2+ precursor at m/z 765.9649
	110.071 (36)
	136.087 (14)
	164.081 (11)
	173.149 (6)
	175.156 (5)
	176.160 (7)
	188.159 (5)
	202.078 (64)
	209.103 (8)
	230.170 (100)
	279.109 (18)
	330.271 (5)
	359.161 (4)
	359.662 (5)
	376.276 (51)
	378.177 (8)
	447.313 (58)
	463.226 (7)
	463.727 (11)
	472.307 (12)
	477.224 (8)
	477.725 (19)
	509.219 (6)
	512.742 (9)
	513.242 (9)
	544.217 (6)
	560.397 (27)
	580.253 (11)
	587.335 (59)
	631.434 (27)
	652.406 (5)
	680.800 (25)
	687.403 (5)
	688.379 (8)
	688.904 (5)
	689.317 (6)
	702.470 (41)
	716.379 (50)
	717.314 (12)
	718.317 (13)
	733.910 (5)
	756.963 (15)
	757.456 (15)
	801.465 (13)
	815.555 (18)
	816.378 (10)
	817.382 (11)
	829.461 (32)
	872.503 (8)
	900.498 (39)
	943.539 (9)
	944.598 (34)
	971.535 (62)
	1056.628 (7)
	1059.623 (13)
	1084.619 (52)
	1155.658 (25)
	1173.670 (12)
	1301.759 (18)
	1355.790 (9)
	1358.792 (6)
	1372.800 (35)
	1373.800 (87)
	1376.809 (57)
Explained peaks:
230.170: whole tag
330.271: a1
376.276: y1
447.313: y2
472.307: b2
560.397: y3
587.335: b3
631.434: y4
688.379: a4
702.470: y5
716.379: b4
756.963: precursor-H2O++
757.456: precursor-NH3++
801.465: a5
815.555: y6
829.461: b5
872.503: a6
900.498: b6
943.539: a7
944.598: y7
971.535: b7
1056.628: a8
1059.623: y8
1084.619: b8
1155.658: b9
1173.670: y9
Sequence: K[TMT6plex]NDEIAAIAK[TMT6plex] (98%)
Mods: a TMT 6/10/11-plex tag on K1 and a TMT 6/10/11-plex tag on K10 | Elemental formula: C62[13C]8H121N15[15N]2O20 | Monoisotopic mass: 1529.9183 Da | Share of listed intensity explained: 58% | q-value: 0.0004 | Neutral mass: 1529.915 Da

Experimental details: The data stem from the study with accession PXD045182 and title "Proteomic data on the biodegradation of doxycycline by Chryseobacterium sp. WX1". The sample was prepared from Chryseobacterium sp. P567. Experimental condition: strain: WX1; material: cells; time: 24 h; medium: doxycycline degradation medium. Protein digestion was performed with trypsin. Fragment spectra were generated by HCD and measured on Orbitrap Exploris 480.